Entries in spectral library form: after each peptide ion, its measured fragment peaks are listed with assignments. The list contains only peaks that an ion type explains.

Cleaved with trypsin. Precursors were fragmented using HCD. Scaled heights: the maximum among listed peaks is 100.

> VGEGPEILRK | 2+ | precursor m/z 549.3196
Mz 127.087 Int 8 = GP-CO internal
Mz 129.102 Int 26 = a2
Mz 130.086 Int 6 = y1-NH3
Mz 147.113 Int 11 = y1
Mz 155.081 Int 8 = GP internal
Mz 157.097 Int 53 = b2
Mz 159.076 Int 9 = GE-CO internal
Mz 187.071 Int 28 = GE internal
Mz 199.181 Int 23 = IL-CO internal
Mz 227.103 Int 9 = PE internal
Mz 227.176 Int 19 = IL internal
Mz 244.093 Int 27 = GEG internal
Mz 258.145 Int 5 = a3
Mz 284.125 Int 8 = EGP internal
Mz 286.140 Int 12 = b3
Mz 303.215 Int 12 = y2
Mz 343.161 Int 7 = b4
Mz 378.242 Int 41 = y6++
Mz 406.753 Int 72 = y7++
Mz 416.298 Int 29 = y3
Mz 462.270 Int 27 = y8-H2O++
Mz 471.275 Int 15 = y8++
Mz 490.779 Int 6 = y9-H2O++
Mz 499.785 Int 46 = y9++
Mz 529.382 Int 28 = y4
Mz 540.316 Int 10 = precursor-H2O++
Mz 640.418 Int 5 = y5-H2O
Mz 755.478 Int 66 = y6
Mz 812.499 Int 100 = y7
Mz 923.532 Int 5 = y8-H2O
Mz 941.543 Int 27 = y8
Mz 980.552 Int 7 = y9-H2O
Mz 981.543 Int 6 = y9-NH3
Mz 998.563 Int 83 = y9
Confidence: 0.99

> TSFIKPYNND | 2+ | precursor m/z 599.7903
Mz 120.081 Int 100 = imm. F
Mz 134.045 Int 3 = y1
Mz 136.075 Int 7 = imm. Y
Mz 161.092 Int 53 = a2
Mz 171.076 Int 8 = b2-H2O
Mz 189.087 Int 29 = b2
Mz 207.113 Int 13 = SF-CO internal
Mz 229.094 Int 3 = NN internal
Mz 231.061 Int 9 = y2-NH3
Mz 233.129 Int 6 = PY-CO internal
Mz 233.165 Int 16 = FI-CO internal
Mz 235.108 Int 6 = SF internal
Mz 242.188 Int 4 = IK internal
Mz 248.088 Int 8 = y2
Mz 261.124 Int 7 = PY internal
Mz 261.160 Int 4 = FI internal
Mz 318.145 Int 28 = b3-H2O
Mz 336.155 Int 12 = b3
Mz 345.105 Int 5 = y3-NH3
Mz 362.130 Int 7 = y3
Mz 375.165 Int 9 = PYN internal
Mz 389.220 Int 4 = KPY internal
Mz 449.240 Int 4 = b4
Mz 489.208 Int 6 = PYNN internal
Mz 503.259 Int 4 = KPYN internal
Mz 508.169 Int 3 = y4-NH3
Mz 525.194 Int 3 = y4
Mz 605.220 Int 32 = y5-NH3
Mz 622.246 Int 33 = y5
Mz 732.328 Int 4 = y6-H2O
Mz 733.313 Int 19 = y6-NH3
Mz 750.342 Int 24 = y6
Mz 846.395 Int 8 = y7-NH3
Mz 863.423 Int 8 = y7
Mz 993.459 Int 7 = y8-NH3
Confidence: 0.99